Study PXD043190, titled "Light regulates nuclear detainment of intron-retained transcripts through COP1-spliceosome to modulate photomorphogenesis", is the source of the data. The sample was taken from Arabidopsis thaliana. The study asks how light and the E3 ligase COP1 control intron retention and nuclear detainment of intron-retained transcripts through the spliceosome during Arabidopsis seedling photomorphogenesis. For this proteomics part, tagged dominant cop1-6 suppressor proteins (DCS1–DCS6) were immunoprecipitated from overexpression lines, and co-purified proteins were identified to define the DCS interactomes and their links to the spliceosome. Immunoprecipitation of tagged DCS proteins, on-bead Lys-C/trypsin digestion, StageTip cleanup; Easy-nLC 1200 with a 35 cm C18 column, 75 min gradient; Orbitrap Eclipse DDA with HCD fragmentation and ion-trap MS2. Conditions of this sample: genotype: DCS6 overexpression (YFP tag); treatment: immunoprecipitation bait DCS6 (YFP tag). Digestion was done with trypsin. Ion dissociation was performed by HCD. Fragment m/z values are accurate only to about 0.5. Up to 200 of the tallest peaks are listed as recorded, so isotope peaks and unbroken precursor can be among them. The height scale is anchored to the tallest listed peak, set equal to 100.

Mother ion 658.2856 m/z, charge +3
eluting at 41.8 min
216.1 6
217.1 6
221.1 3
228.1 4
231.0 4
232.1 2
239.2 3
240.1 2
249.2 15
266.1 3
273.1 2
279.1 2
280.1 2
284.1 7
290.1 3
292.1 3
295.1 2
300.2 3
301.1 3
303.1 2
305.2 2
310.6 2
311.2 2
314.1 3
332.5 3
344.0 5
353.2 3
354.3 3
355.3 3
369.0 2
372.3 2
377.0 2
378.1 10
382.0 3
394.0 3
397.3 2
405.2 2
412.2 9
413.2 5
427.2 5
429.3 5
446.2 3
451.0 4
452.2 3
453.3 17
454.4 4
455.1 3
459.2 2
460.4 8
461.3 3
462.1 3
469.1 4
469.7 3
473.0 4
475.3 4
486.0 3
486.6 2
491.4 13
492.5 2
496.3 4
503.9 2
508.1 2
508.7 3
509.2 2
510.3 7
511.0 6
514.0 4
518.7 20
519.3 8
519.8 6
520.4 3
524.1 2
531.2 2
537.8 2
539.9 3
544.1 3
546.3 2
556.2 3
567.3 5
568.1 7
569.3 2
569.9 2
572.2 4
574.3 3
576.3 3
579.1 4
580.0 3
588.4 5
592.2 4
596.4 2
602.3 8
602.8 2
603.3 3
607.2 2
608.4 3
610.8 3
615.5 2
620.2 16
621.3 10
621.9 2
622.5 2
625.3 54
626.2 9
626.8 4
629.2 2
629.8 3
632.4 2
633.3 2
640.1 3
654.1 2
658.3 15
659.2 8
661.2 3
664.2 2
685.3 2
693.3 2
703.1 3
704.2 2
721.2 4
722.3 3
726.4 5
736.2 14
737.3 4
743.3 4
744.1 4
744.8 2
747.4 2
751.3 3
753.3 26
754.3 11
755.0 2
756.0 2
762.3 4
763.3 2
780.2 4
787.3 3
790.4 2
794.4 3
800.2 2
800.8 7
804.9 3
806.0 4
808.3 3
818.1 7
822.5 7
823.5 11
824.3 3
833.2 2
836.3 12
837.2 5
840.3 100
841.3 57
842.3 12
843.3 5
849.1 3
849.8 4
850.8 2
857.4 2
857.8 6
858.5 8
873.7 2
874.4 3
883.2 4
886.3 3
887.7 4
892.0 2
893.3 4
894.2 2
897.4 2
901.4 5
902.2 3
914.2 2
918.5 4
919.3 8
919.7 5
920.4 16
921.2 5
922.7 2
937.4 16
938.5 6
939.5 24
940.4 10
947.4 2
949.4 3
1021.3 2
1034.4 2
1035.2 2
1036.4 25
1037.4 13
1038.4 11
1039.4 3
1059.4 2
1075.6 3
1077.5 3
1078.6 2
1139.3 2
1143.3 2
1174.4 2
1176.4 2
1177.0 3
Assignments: 249.2 [b2], 378.1 [b3], 453.3 [y3], 454.4 [y3+i], 491.4 [b4], 492.5 [b4+i], 518.7 [y9²⁺], 620.2 [b5], 625.3 [y5], 626.2 [y5+i], 736.2 [y6-NH3], 737.3 [y6-NH3+i], 753.3 [y6], 754.3 [y6+i], 823.5 [y7-NH3], 824.3 [y7-NH3+i], 836.3 [b7], 837.2 [b7+i], 840.3 [y7], 841.3 [y7+i], 937.4 [b8], 938.5 [b8+i], 939.5 [y8], 940.4 [y8+i], 1036.4 [y9], 1037.4 [y9+i]
Candidate peptides:
#1 M[+15.9949]TELETDTPVSQGDYDR	0.99
Chemical formula: C80H125N21O35S; Calculated mass: 1971.8368 Da; Explained intensity: 44%; Cleavage: one end was not made by the enzyme